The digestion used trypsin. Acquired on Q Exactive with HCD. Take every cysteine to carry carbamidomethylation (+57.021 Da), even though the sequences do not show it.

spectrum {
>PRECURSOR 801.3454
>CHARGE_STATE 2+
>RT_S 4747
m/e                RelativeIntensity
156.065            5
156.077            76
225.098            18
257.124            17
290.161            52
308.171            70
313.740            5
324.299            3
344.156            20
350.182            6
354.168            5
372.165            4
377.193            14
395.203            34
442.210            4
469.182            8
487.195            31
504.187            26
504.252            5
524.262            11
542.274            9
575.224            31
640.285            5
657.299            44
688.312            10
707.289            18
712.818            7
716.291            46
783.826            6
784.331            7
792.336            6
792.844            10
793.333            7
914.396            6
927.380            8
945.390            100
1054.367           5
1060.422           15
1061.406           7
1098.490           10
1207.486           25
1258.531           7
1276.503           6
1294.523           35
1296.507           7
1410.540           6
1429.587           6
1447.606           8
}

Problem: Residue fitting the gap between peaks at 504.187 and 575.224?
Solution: Measured gap 71.037 versus residue mass 71.037: a match to alanine (A).

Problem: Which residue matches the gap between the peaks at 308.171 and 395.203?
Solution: Subtraction gives 87.032, which matches the residue mass of serine (S) (87.032).

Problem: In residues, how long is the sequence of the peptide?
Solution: The peptide is 14 residues long.

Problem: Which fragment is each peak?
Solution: y1 +H = 156.077; y2 +T = 257.124; y3 +S = 344.156; y4 +C = 504.187; y5 +A = 575.224; y6 +L = 688.312; y8 +PC = 945.390; y9 +D = 1060.422; y10 +F = 1207.486; y11 +S = 1294.523; y12^2+ +H = 716.291; b3 +GIH = 308.171; b4 +S = 395.203; b5 +F = 542.274; b6 +D = 657.299; b11 = 1258.531; y8-H2O = 927.380; y11-H2O = 1276.503; y12-H2O^2+ = 707.289; b3-H2O = 290.161; b4-H2O = 377.193; b5-H2O = 524.262; precursor-H2O^2+ = 792.336; internal-HS = 225.098; internal-HSF = 372.165; internal-PCLA = 442.210; internal-HSFD = 487.195; precursor-H2O^2+ M+1 = 792.844

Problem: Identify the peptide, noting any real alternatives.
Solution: GIHSFDPCLACSTH (high)

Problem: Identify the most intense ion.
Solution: The signal at m/z 945.390 corresponds to y8, namely the last 8 residues (PCLACSTH), charge 1+.

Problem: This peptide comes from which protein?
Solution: Hydrogenase large subunit (mbhL1, O66895), residues 600 to 613.

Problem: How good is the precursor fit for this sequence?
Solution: The computed m/z is 801.3454; the error is therefore 0.0 ppm.

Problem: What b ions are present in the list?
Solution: b3, b4, b5, b6 and b11.